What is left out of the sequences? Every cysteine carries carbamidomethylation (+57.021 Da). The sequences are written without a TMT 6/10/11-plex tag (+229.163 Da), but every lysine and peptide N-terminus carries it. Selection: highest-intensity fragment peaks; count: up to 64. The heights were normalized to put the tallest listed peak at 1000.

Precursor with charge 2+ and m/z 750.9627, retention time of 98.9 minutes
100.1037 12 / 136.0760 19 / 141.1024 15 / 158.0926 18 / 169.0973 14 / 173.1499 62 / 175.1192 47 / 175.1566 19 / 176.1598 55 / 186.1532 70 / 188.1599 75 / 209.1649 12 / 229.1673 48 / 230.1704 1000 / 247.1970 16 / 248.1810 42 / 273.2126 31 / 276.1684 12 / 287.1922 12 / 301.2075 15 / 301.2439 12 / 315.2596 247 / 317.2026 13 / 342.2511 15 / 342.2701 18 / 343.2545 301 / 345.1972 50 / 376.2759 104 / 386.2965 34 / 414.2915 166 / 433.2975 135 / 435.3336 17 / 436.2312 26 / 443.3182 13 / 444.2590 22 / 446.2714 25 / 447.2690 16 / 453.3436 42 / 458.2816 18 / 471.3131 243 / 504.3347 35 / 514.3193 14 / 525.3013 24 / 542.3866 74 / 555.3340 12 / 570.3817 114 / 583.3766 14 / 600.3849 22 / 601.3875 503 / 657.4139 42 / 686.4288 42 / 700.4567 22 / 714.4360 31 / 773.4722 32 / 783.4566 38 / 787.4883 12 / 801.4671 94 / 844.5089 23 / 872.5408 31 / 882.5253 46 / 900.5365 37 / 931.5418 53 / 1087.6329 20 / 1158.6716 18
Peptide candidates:
* IAGVSGSVPAGK (99%)
Matched intensity: 79%
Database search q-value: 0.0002
Precursor neutral mass: 1499.911 Da
Residues whose order the peaks leave open: none
Labelled peaks: 141.1024 internal PA-CO | 169.0973 internal PA | 230.1704 whole tag | 315.2596 a1+ | 343.2545 b1+ | 376.2759 y1+ | 386.2965 a2+ | 414.2915 b2+ | 433.2975 y2+ | 443.3182 a3+ | 471.3131 b3+ | 504.3347 y3+ | 542.3866 a4+ | 570.3817 b4+ | 583.3766 y4-H2O+ | 601.3875 y4+ | 657.4139 b5+ | 700.4567 y5+ | 714.4360 b6+ | 773.4722 a7+ | 783.4566 b7-H2O+ | 787.4883 y6+ | 801.4671 b7+ | 844.5089 y7+ | 872.5408 a8+ | 882.5253 b8-H2O+ | 900.5365 b8+ | 931.5418 y8+ | 1087.6329 y10+ | 1158.6716 y11+

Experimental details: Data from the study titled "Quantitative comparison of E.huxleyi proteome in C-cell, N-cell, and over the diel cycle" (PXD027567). Sample organism: Emiliania huxleyi. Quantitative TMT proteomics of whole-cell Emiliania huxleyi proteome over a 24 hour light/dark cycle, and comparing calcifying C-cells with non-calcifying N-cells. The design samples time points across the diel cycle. Digestion protease: trypsin. For these measurements the instrument was Q Exactive HF and fragmentation was done by HCD.